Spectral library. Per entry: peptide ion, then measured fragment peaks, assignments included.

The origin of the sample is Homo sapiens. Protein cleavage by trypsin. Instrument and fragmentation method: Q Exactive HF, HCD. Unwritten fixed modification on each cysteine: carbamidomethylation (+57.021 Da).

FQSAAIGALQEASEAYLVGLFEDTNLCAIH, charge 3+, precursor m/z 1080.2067
'269.165': 13.3 <y2>
'276.136': 24.6 <b2>
'288.120': 11.7 <internal EAS>
'340.202': 19.2 <y3>
'345.158': 12.1 <b3-H2O>
'416.196': 11.1 <b4-H2O>
'471.252': 9.1
'500.230': 46.4 <y4>
'505.242': 26.7 <b5>
'570.285': 10.1
'573.289': 9.6
'590.321': 10.1
'594.308': 14.1
'600.320': 13.9 <b6-H2O>
'601.307': 10.6 <b6-NH3>
'613.315': 19.1 <y5>
'618.327': 42.9 <b6>
'629.321': 10.2
'675.336': 13.2 <b7>
'693.339': 29.1
'702.354': 13.7
'727.362': 17.2 <y6>
'729.360': 18.5 <b8-NH3>
'737.870': 31.7
'738.358': 25.1
'746.381': 25.5 <b8>
'768.363': 11.6
'786.356': 11.5
'819.401': 12.2
'828.408': 24.2 <y7>
'857.410': 17.5
'859.460': 18.4 <b9>
'890.422': 11.4
'925.445': 9.4
'943.437': 38.6 <y8>
'970.483': 12.8 <b10-NH3>
'987.521': 13.5 <b10>
'1020.464': 11.6
'1054.464': 11.7 <y9-H2O>
'1062.535': 11.0
'1064.494': 9.4
'1072.490': 50.9 <y9>
'1073.478': 27.4
'1116.558': 13.8 <b11>
'1133.557': 13.7
'1187.624': 19.2 <b12>
'1188.601': 11.2
'1201.542': 9.9 <y10-H2O>
'1219.557': 77.0 <y10>
'1220.539': 47.2
'1332.633': 23.8 <y11>
'1334.633': 9.8
'1371.640': 12.0 <y12-H2O>
'1372.656': 14.1
'1389.662': 100.0 <y12>
'1390.630': 66.4
'1391.555': 26.2
'1403.688': 9.7 <b14>
'1456.707': 9.6 <b15-H2O>
'1457.717': 9.6 <b15-NH3>
'1474.710': 28.5 <b15>
'1488.703': 32.7 <y13>
'1601.773': 13.8 <y14>
'1637.878': 13.2
Certainty: high